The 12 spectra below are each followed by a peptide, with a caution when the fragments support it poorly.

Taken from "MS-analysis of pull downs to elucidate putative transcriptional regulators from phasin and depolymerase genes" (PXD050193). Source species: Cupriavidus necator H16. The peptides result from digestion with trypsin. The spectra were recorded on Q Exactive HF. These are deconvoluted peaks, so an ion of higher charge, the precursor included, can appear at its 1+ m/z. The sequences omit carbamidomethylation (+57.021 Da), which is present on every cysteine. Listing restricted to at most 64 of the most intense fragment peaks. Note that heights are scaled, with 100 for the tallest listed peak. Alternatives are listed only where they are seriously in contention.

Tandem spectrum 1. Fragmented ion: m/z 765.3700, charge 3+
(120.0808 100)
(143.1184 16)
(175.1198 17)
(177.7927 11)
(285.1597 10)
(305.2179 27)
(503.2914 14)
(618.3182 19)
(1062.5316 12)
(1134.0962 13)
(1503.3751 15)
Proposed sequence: GLGEM[+15.9949]NPEQLFETTLDVTQR [60%]; else anything else [40%]
Identified fragments:
120.0808 imm F
618.3182 y5
175.1198 y1
143.1184 a2
503.2914 y4
1062.5316 y9

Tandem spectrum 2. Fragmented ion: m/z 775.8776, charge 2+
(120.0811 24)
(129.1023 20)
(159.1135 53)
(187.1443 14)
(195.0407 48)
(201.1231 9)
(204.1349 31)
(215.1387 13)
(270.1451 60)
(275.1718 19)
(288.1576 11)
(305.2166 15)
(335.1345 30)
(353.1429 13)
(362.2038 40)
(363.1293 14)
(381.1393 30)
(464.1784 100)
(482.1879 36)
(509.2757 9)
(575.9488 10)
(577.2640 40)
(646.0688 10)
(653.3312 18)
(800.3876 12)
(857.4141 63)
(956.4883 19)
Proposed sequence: unknown

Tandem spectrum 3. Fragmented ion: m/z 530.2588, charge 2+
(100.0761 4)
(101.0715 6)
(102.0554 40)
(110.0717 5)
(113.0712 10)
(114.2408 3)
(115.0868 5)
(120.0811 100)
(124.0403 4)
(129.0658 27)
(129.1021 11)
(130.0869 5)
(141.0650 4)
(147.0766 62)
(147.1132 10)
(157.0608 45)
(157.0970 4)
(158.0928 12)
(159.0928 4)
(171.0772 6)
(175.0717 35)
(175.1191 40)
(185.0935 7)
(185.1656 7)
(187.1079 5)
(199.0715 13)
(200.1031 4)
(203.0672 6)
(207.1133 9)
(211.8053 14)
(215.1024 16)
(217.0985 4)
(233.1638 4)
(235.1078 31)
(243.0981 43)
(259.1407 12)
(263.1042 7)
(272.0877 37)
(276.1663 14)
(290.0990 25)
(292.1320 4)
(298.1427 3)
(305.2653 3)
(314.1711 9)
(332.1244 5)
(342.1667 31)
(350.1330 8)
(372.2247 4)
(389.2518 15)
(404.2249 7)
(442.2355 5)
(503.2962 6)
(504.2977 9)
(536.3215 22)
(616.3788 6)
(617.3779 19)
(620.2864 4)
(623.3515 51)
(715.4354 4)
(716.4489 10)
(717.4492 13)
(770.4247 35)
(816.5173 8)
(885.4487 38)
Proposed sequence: no peptide assigned

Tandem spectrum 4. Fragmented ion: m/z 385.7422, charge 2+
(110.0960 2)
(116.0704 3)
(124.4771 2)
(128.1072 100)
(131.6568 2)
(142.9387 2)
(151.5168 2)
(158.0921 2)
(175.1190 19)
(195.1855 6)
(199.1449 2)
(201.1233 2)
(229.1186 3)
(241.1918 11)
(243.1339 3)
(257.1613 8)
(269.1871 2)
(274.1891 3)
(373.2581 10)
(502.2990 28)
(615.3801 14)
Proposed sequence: no peptide assigned

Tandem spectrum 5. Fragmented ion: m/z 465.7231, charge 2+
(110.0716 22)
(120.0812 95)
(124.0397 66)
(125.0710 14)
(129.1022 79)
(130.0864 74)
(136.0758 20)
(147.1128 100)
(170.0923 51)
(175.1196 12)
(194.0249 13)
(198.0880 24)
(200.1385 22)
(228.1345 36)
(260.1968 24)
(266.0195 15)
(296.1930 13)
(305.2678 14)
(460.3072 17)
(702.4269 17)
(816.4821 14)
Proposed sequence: unassigned

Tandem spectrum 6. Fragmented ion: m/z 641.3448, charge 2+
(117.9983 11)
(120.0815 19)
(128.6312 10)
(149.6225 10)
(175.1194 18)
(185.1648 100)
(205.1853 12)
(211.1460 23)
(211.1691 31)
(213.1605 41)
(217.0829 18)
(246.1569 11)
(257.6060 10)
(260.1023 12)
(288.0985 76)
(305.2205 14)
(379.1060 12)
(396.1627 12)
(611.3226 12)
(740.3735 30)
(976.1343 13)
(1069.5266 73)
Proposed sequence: LVDTLEAFFAR [90%]
Share of listed intensity explained: 55%
Source protein: DUF3683 domain-containing protein (glpCD, Q0KEI0)
Identified fragments:
185.1648 a2
1069.5266 y9
213.1605 b2
740.3735 y6
120.0815 imm F
175.1194 y1
217.0829 int DT
246.1569 y2

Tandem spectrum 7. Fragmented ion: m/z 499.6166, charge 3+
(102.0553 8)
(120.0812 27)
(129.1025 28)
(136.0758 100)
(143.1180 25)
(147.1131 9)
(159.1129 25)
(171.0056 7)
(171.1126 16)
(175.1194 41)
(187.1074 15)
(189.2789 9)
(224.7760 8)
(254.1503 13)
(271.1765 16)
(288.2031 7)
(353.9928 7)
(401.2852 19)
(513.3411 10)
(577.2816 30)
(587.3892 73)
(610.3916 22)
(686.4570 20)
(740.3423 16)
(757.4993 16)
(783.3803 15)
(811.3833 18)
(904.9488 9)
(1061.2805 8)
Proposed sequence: unidentified

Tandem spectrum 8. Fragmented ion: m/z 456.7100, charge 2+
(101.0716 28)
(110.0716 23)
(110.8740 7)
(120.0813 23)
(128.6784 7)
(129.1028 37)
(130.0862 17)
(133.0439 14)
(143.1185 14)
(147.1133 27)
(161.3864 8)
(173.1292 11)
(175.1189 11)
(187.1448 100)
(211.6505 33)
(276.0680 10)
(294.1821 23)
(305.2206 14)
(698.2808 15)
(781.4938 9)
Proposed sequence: none found

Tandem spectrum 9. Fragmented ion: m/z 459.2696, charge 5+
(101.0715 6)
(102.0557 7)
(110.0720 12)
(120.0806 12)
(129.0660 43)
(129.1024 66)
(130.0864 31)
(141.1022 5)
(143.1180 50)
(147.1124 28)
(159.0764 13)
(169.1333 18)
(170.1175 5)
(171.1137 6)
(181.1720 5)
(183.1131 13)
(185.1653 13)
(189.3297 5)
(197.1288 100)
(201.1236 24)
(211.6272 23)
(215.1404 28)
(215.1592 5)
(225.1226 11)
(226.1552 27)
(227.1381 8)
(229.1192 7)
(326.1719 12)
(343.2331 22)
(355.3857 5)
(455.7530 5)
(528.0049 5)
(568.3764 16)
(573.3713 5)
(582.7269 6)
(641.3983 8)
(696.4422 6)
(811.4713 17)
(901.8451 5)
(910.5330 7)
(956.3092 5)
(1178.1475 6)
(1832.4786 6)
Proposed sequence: no peptide assigned

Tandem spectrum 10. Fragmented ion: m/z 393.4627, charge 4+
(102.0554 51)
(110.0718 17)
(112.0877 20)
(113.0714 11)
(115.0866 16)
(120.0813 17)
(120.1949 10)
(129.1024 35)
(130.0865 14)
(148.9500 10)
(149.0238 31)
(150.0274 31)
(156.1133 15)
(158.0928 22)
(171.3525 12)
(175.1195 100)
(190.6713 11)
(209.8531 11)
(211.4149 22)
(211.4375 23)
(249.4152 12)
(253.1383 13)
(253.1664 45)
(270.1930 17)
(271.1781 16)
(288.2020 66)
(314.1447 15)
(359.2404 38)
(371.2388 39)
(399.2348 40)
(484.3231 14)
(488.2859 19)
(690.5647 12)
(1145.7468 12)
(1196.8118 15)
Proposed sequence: IRELNDRADEALR [98%]
Share of listed intensity explained: 56%
Source protein: Cell division protein ZapA (H16_A2974, Q0K7H1)
Identified fragments:
175.1195 y1
288.2020 y2
102.0554 imm E
253.1664 b2-NH3
399.2348 b3
371.2388 a3
359.2404 y3
158.0928 y1-NH3
112.0877 imm R-NH3
488.2859 y4
270.1930 b2
271.1781 y2-NH3

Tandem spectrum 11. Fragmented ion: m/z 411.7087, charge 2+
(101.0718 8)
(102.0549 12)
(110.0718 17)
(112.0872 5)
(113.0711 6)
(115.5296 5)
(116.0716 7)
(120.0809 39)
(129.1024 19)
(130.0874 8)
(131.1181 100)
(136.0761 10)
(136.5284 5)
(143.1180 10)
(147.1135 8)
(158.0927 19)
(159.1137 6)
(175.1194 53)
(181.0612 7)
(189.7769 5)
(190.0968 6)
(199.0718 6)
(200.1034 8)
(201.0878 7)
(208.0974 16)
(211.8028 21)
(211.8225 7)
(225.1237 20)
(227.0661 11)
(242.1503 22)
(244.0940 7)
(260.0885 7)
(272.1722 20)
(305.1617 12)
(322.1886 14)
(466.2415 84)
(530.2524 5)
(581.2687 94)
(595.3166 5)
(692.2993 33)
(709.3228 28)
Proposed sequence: LQDGSFR [90%]
Share of listed intensity explained: 57%
Source protein: ADP-ribose pyrophosphatase (H16_A1404, Q0KBT1)
Identified fragments:
581.2687 y5
466.2415 y4
175.1194 y1
120.0809 imm F
692.2993 y6-NH3
709.3228 y6
242.1503 b2
225.1237 b2-NH3
158.0927 y1-NH3
322.1886 y2
305.1617 y2-NH3
101.0718 imm Q
244.0940 int QD
260.0885 int DGS
112.0872 imm R-NH3

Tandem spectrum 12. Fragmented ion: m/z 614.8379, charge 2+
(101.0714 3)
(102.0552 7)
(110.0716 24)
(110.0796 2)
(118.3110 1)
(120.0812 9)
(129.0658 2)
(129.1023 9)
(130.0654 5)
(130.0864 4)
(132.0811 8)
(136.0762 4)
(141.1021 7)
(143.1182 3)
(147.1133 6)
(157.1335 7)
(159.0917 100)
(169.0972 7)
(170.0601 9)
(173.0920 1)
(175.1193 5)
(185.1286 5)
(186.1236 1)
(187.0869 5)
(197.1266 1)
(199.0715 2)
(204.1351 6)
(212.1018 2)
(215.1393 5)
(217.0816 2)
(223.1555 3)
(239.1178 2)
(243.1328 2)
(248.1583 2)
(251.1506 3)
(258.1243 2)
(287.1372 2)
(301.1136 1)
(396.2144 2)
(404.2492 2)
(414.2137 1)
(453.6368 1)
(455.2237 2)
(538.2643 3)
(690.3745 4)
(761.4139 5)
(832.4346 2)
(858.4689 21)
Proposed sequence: LAWPATGQTVGK [98%]
Share of listed intensity explained: 62%
Identified fragments:
159.0917 imm W
858.4689 y9
129.1023 y1-H2O
169.0972 int PA
157.1335 a2
141.1021 int PA-CO
204.1351 y2
147.1133 y1
761.4139 y8
185.1286 b2
130.0864 y1-NH3
690.3745 y7
101.0714 imm Q
455.2237 int PATGQ
287.1372 int TGQ
404.2492 y4
258.1243 int AW
173.0920 int AT
186.1236 y2-H2O